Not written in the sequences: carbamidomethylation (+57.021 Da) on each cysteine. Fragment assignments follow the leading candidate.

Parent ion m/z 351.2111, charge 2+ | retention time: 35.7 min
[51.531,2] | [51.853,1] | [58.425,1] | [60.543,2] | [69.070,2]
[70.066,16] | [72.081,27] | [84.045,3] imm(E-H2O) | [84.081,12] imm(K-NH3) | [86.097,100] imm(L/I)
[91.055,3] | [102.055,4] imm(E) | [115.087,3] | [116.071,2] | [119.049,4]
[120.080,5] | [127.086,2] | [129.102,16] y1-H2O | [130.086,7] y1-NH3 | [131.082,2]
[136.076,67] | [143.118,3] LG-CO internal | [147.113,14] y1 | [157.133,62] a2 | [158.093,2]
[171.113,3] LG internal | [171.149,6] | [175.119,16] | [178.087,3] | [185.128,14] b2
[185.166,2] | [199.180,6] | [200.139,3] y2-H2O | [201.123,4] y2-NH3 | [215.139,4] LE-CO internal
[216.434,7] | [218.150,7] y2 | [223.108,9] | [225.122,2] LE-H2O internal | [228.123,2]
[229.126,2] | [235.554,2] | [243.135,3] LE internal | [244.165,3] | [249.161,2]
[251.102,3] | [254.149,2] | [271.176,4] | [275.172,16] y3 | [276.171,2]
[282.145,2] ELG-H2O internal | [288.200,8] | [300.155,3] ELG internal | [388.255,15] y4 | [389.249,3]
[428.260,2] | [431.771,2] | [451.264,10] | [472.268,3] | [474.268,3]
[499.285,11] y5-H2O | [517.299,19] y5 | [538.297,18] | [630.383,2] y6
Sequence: ALELGAK
Chance of being right: 85%
Lower-ranked matches: ALEIGAK [5%]
Explained intensity: 56% | Bonds covered: 6 of 6 | Measured neutral mass: 700.408 Da | Order not shown by the fragments: none

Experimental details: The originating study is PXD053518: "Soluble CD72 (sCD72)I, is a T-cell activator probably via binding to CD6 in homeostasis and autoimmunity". organism=Homo sapiens. Experimental condition: material: activated CD4+ T cells; clinical group: healthy; extract: anti-V5 immunoprecipitation, in-gel tryptic digest. The proteins were cleaved with trypsin. Which instrument and fragmentation? Q Exactive HF and HCD.